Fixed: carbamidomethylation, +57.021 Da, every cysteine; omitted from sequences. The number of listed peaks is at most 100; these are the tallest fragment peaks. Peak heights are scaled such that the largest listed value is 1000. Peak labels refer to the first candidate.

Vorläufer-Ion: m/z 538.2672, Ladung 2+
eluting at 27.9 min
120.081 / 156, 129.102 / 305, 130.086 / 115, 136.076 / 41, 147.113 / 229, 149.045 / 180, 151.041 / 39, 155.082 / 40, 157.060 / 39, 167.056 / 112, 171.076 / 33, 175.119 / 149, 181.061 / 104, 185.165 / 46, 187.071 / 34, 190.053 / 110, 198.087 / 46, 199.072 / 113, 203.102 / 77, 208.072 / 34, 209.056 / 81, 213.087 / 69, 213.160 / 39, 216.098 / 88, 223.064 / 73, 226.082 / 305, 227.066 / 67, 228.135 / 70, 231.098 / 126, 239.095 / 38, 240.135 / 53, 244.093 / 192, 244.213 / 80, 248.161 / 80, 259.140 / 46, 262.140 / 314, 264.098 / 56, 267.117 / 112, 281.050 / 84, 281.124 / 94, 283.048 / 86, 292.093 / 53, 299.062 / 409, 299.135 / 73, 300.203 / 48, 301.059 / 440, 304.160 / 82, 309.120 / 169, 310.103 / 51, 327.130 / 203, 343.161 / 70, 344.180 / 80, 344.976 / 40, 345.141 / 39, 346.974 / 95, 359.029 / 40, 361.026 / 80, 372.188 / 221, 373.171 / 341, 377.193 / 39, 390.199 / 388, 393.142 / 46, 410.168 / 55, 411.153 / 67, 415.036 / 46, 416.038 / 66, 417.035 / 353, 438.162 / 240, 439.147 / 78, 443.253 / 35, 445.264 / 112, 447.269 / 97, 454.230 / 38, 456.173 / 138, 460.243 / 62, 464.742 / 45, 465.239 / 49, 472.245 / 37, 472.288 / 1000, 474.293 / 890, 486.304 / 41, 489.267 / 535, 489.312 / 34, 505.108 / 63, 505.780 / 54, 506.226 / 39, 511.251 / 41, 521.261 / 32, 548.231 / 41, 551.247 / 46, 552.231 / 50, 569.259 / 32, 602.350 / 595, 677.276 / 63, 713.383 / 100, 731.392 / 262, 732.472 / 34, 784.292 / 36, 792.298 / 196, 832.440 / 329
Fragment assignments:
y1	147.113
y2	262.140
y3	390.199
y4	489.267
y5	602.350
y6	731.392
y7	832.440
b2	244.093
b3	345.141
y1-18	129.102
y1-17	130.086
y3-18	372.188
y3-17	373.171
y4-17	472.245
y6-18	713.383
y8-18^2+	464.742
b2-18	226.082
b2-17	227.066
b3-18	327.130
b4-18	456.173
b5-18	569.259
a2	216.098
internal VQD	343.161
internal TEL	344.180
internal TELV	443.253
Shortlist:
- ENTELVQDK, 99%
Modified residues: none
Chemical formula: C44H74N12O19
Precursor mass error: +0.5 ppm
Intensity explained: 38%
Bond coverage: 7 of 8
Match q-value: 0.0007
Taxon: Entamoeba histolytica

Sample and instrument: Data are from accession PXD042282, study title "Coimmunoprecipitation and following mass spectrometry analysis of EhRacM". The sample material stems from Entamoeba histolytica HM-1:IMSS. Recorded for this sample: strain: HM-1:IMSS; material: trophozoites; genotype: empty vector (pEhEx-HA mock); treatment: DSP crosslinking; medium: BIS medium; extract: anti-HA co-immunoprecipitation eluate. Digestion was done with trypsin. Mass spectrometer: Orbitrap Fusion Lumos.